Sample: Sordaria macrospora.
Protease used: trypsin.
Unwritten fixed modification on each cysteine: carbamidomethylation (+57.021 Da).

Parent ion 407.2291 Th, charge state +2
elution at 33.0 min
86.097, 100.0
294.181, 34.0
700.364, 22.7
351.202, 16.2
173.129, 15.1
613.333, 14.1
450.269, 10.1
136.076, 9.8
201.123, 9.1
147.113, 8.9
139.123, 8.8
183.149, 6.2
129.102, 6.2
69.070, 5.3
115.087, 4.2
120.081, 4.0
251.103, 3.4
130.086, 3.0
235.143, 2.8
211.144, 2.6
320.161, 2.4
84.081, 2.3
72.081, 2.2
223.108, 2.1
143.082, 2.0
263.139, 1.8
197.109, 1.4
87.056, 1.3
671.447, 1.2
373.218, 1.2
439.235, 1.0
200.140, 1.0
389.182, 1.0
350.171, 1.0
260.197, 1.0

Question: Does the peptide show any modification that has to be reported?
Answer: No reportable modification.

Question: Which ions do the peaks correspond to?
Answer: 147.113 y1 +K | 294.181 y2 +F | 351.202 y3 +G | 450.269 y4 +V | 613.333 y5 +Y | 700.364 y6 +S | 201.123 b2 +IS | 129.102 y1-H2O | 130.086 y1-NH3 | 173.129 a2 | 223.108 internal-SY-CO | 235.143 internal-YV-CO | 251.103 internal-SY | 263.139 internal-YV | 320.161 internal-YVG | 350.171 internal-SYV | 72.081 V immonium | 84.081 K-NH3 immonium | 86.097 L/I immonium | 120.081 F immonium | 136.076 Y immonium

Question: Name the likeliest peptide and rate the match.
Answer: ISYVGFK
Certainty: 0.99

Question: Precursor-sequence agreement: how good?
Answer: The error is +0.5 ppm, given a calculated m/z of 407.2289.

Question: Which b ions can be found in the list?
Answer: b2.